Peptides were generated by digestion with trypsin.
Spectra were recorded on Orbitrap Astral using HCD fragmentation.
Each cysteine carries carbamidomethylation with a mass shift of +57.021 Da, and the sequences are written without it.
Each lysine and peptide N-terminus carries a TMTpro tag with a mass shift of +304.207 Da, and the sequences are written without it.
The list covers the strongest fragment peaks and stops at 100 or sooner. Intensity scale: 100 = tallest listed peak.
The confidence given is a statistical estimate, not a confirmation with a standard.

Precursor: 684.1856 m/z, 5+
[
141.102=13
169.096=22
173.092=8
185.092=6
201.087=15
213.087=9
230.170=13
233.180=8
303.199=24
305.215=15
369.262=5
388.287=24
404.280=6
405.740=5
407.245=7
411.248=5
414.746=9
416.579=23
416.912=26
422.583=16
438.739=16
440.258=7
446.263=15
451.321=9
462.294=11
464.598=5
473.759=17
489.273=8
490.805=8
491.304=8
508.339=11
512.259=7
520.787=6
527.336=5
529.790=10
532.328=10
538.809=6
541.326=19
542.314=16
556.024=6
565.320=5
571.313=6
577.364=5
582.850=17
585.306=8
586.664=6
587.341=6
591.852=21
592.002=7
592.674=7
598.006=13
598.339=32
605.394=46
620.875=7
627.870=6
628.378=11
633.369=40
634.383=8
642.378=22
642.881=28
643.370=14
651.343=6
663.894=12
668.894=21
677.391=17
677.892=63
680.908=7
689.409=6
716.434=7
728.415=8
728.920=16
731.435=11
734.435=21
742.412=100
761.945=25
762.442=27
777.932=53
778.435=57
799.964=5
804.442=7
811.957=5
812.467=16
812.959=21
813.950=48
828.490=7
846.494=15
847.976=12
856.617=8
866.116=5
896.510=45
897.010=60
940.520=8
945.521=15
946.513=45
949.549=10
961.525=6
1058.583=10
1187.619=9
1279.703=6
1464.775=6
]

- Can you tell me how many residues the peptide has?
  Number of residues: 23.

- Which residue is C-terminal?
  Lysine [K].

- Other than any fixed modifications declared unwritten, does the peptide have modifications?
  None to report.

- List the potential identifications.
  KGEGTTTAEAAPATGSKPDEPGK, probability 99%

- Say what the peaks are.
  b(9)^2 = 742.412; b(8)^2 = 677.892; y(12)^2 13C = 897.010; b(10)^2 13C = 778.435; b(10)^2 = 777.932; y(3) = 605.394; y(12)^2 = 896.510; y(6) = 946.513; b(7)-H2O^2 = 633.369; b(7)^2 13C = 642.881; y(9)^2 13C = 762.442; y(9)^2 = 761.945; y(3)^2 = 303.199; internal-AP = 169.096; b(7)^2 = 642.378; b(6)^2 = 591.852; b(8)-H2O^2 = 668.894; y(4) = 734.435; b(5)^2 = 541.326; b(6)-H2O^2 = 582.850; y(6)^2 = 473.759; y(10)^2 = 812.467; internal-AE = 201.087; cleaved tag = 305.215; internal-PATGSK = 846.494; internal-AP-CO = 141.102; y(12)^3 = 598.006; y(11)^2 = 847.976; b(3)^2 = 462.294; y(2) = 508.339; b(5)-H2O^2 = 532.328; y(16)-H2O^2 = 1058.583; internal-PD = 213.087; y(1) = 451.321; b(4)^2 13C = 491.304; internal-TA = 173.092; b(4)^2 = 490.805; y(4)-H2O = 716.434; b(11)-H2O^2 = 804.442; y(7)-H2O^2 = 680.908; internal-PD-CO = 185.092; internal-GSK = 577.364; b(1)^2 = 369.262

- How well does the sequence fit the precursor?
  With a calculated m/z of 684.1861, the error comes to -0.7 ppm.

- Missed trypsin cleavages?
  1, C-terminal to K1.

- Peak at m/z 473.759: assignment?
  At m/z 473.759: y(6)^2, corresponding to the last 6 residues (PDEPGK), charge 2+.